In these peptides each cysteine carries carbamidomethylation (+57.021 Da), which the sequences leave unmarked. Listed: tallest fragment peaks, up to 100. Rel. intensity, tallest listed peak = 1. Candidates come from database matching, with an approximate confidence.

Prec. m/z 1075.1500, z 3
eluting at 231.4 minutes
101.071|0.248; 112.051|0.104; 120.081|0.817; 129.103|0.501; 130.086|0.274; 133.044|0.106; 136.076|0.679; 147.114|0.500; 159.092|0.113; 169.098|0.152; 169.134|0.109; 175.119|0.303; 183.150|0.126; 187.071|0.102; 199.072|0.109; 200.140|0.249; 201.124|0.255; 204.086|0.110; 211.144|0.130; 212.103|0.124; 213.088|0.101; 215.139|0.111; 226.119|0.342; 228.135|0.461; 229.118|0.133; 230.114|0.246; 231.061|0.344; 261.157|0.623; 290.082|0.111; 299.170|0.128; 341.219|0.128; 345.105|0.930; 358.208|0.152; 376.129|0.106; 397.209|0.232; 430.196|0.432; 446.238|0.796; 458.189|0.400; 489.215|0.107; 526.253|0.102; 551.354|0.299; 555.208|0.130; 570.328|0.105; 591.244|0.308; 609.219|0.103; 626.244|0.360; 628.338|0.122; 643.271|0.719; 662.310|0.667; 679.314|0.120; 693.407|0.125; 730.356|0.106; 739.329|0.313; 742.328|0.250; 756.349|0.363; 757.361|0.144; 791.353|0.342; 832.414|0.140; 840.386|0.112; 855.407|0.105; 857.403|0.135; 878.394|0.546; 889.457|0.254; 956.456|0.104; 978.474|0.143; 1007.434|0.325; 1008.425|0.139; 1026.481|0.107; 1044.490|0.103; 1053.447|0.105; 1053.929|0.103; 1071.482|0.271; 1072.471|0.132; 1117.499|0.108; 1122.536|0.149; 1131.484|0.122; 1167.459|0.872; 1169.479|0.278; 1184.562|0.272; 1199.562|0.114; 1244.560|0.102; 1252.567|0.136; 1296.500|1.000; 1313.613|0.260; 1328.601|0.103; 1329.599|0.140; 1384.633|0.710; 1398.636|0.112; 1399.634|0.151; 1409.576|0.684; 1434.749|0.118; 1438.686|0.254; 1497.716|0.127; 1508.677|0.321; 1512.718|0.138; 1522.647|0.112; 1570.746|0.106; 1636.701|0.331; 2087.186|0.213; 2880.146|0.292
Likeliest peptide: DDNINALTNCITQ[Deamidated]LNLLECESESEGQNK
Posterior probability: 70%
Next best: DDNINALTNCITQLNLLECESESEGQNK isolated at M+1 15%; DDNINALTNCITQLN[Deamidated]LLECESESEGQNK 15%
Protein: Transport and Golgi organization protein 1 homolog (MIA3, Q5JRA6)
Taxon: Homo sapiens
Neutral mass: 3222.428 Da
Ion assignments for the first candidate: 147.114: y1 | 261.157: y2 | 446.238: y4 | 662.310: y6 | 791.353: y7 | 878.394: y8 | 1007.434: y9 | 1167.459: y10 | 1296.500: y11 | 1409.576: y12 | 1636.701: y14 | 231.061: b2 | 345.105: b3 | 458.189: b4 | 643.271: b6 | 756.349: b7 | 857.403: b8 | 1131.484: b10 | 1244.560: b11 | 129.103: y1-H2O | 130.086: y1-NH3 | 555.208: b5-NH3 | 626.244: b6-NH3 | 739.329: b7-NH3 | 840.386: b8-NH3 | 430.196: a4 | 187.071: internal EG | 200.140: internal NI-CO | 215.139: internal LT | 228.135: internal NI | 290.082: internal EC | 299.170: internal INA | 341.219: internal LNL | 376.129: internal TNC | 489.215: internal LTNC | 101.071: Q immonium | 133.044: C(cam) immonium

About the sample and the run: Organism of origin: Homo sapiens. Conditions of this sample: material: cells; extract: HLA class I bound peptides (immunoprecipitation); fraction: SCX fraction 1. Fragmentation was carried out by HCD.